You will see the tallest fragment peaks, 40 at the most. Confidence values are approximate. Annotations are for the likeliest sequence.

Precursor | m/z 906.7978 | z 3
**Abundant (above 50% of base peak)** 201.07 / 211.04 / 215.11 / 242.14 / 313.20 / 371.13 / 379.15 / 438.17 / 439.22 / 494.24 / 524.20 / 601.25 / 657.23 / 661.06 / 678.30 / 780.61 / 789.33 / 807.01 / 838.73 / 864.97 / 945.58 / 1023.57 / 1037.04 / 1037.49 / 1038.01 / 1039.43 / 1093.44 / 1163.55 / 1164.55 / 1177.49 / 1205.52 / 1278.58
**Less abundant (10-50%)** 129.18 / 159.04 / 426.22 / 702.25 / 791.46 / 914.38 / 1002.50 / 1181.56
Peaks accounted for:
  129.18 y_1-H2O
  242.14 y_2-H2O or b_3-H2O
  702.25 y_6
  789.33 y_13^2
  807.01 b_15^2
  945.58 y_16^2
  1002.50 y_17^2
  1037.49 y_18^2
  1163.55 y_10
  1164.55 y_10 iso1
  1278.58 y_11
Matches: {"GTTEQQAIAQLLWDGKFENEAQLK": 0.90}
PTMs: none; Elemental formula: C120H188N32O40; Calculated mass: 2717.3661 Da; Backbone bonds with an ion: 8 of 23; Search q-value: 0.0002; Source protein: Prolyl aminopeptidase (Tery_3860, Q10XX4); Measured neutral mass: 2717.372 Da

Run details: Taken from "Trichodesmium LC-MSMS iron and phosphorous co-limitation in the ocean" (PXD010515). The sample was prepared from Trichodesmium erythraeum IMS101. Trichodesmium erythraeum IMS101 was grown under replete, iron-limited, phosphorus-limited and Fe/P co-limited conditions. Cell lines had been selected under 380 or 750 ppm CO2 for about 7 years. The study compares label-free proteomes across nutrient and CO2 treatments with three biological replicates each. Recorded for this sample: strain: IMS101. The protein sample was treated with trypsin for digestion. Acquired on Orbitrap Fusion. Low-resolution MS/MS; allow 0.5 m/z on fragment masses.